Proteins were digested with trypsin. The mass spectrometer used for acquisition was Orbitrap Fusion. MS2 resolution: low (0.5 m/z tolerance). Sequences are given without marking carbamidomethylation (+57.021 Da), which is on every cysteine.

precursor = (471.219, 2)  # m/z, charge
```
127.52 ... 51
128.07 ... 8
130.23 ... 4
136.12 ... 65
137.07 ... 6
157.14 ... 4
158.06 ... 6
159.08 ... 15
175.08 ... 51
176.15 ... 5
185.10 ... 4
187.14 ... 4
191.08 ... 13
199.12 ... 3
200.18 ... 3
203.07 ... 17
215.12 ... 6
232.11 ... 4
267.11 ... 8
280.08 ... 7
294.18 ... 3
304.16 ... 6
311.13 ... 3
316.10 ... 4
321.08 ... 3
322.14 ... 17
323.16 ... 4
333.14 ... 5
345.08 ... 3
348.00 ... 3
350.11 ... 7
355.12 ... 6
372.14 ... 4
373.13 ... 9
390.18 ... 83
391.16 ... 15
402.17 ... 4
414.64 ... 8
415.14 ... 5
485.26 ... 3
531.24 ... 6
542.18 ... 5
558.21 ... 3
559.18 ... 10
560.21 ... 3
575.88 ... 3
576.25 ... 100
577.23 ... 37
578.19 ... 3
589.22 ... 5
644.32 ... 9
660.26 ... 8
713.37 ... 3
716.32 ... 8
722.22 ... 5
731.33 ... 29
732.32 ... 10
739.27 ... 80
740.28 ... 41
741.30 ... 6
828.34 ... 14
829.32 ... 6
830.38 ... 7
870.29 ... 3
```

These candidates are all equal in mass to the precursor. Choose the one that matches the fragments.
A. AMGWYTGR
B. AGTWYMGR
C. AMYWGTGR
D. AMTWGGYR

C
Matched b and y ions by option: 6 for A, 3 for B, 8 for C and 5 for D.

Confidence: very high
Ions assigned:
mz,ion
136.12,imm Y
157.14,y1-H2O
158.06,y1-NH3
159.08,imm W
175.08,y1 or a2
185.10,b2-H2O
203.07,b2
215.12,y2-NH3
232.11,y2
316.10,y3-NH3
333.14,y3
372.14,y4-H2O
373.13,y4-NH3
390.18,y4
391.16,y4+i
558.21,y5-H2O
559.18,y5-NH3
560.21,y5-NH3+i
576.25,y5
577.23,y5+i
739.27,y6
740.28,y6+i
870.29,y7